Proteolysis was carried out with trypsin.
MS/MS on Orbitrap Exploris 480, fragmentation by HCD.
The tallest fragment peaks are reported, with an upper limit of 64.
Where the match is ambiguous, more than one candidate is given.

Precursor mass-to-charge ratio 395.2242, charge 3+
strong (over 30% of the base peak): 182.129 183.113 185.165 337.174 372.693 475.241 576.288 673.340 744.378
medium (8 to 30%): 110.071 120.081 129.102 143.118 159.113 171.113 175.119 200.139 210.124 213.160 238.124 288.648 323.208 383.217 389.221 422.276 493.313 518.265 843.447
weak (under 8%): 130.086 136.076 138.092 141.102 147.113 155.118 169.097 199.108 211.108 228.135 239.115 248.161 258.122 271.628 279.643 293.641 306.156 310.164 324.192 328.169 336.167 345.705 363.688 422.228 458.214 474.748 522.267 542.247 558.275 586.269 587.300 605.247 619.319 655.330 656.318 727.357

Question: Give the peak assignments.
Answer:
175.119: y1 +R
475.241: y3 +HY
238.124: y3^2
576.288: y4 +T
288.648: y4^2
673.340: y5 +P
337.174: y5^2
744.378: y6 +A
372.693: y6^2
843.447: y7 +V
422.228: y7^2
228.135: b2 +QV
458.214: y3-NH3
558.275: y4-H2O
279.643: y4-H2O^2
655.330: y5-H2O
656.318: y5-NH3
328.169: y5-H2O^2
727.357: y6-NH3
363.688: y6-H2O^2
210.124: b2-H2O
211.108: b2-NH3
323.208: b3-H2O
324.192: b3-NH3
422.276: b4-H2O
493.313: b5-H2O
200.139: a2
389.221: prec-H2O^3
141.102: internal AP-CO
143.118: internal VA-CO
169.097: internal AP
171.113: internal VA
185.165: internal VI-CO
199.108: internal PT
213.160: internal VI
239.115: internal TH
336.167: internal PTH
110.071: imm H
136.076: imm Y

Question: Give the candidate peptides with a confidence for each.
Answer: QVIVAPTHYR
Confidence in the match: very strong, 99%
Also possible: nothing close

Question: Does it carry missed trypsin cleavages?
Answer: Zero missed sites.

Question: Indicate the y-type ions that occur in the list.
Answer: y1, y3, y4, y5, y6 and y7.

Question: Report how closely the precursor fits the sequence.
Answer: Calc. m/z 395.2243, error -0.1 ppm.

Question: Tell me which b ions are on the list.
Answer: b2.